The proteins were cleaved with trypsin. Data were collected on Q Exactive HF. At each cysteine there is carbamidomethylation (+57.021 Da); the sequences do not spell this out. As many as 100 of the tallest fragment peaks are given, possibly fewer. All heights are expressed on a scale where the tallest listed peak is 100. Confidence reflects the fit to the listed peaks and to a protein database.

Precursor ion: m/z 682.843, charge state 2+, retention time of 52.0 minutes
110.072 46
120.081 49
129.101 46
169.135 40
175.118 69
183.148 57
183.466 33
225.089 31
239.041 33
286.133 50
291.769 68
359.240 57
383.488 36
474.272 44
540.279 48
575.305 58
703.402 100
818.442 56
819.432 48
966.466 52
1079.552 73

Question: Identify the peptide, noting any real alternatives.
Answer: DGINFDKTDIAR
Assignment confidence: 99%

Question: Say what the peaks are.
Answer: 175.118 (y1), 359.240 (y3), 474.272 (y4), 575.305 (y5), 703.402 (y6), 818.442 (y7), 1079.552 (y9), 540.279 (y9(2+)), 120.081 (imm. F)